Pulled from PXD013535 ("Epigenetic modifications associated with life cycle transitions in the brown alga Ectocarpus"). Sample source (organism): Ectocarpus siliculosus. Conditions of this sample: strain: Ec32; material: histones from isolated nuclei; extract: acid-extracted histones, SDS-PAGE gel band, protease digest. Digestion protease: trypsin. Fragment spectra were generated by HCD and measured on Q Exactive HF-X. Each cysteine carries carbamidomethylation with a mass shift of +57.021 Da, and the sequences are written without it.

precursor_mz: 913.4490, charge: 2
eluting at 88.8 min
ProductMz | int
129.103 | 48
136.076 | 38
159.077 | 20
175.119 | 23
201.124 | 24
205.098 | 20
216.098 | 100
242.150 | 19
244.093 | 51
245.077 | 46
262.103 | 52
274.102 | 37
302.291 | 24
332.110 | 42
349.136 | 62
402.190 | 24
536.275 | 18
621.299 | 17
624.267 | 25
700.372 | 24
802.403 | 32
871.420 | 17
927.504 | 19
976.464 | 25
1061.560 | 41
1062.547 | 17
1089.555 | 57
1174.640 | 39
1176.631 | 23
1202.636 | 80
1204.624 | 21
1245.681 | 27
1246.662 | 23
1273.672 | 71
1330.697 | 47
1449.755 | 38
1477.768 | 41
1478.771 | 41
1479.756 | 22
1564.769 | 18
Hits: {"GGMRPFGVSSILAGFSQD": "very high, 99%"}
PTMs: none
Cleavages seen: 9 of 17
Peak labels:
- y2, 262.103
- y3, 349.136
- y6, 624.267
- b4, 402.190
- b8, 802.403
- b10, 976.464
- b11, 1089.555
- b12, 1202.636
- b13, 1273.672
- b14, 1330.697
- b15, 1477.768
- y2-18, 244.093
- y2-17, 245.077
- y3-17, 332.110
- b9-18, 871.420
- b11-18^2, 536.275
- a11, 1061.560
- a12, 1174.640
- a13, 1245.681
- internal-SI, 201.124
- internal-FG, 205.098
- internal-SQ, 216.098
- internal-LAG, 242.150
- b15 M+1, 1478.771